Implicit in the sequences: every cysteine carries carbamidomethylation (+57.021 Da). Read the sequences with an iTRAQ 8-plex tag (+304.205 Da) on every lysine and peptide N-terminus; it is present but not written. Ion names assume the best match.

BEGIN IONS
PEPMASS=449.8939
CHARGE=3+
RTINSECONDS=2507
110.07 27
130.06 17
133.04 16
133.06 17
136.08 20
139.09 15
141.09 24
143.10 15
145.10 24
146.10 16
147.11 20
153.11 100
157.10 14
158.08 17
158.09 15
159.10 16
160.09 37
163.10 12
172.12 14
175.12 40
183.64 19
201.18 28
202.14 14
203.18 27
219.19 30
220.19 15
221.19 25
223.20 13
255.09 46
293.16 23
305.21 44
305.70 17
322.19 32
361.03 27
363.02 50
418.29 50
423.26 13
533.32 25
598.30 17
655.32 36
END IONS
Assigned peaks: y1 +R = 175.12 | y2 +F = 322.19 | y4 +FE = 598.30 | y5 +G = 655.32 | b1 +I = 418.29 | b2 +D = 533.32 | y1-NH3 = 158.09 | C(cam) immonium = 133.04 | whole tag = 305.21
Putative peptide: IDCGFEFR
Reliability: 99%
Modified residues: only the fixed ones
Molecular formula: C53[13C]7H90N15[15N]O17S
Calculated mass: 1346.6596 Da
Error: +0.2 ppm
Explained intensity: 27%
Cleavages seen: 6 of 7
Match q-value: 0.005

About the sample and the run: The sample was prepared from Penaeus vannamei. Experimental condition: material: hepatopancreas; treatment: white spot syndrome virus infection; time: 12 h post infection. Digested with trypsin. The mass spectrometer used for acquisition was Q Exactive HF.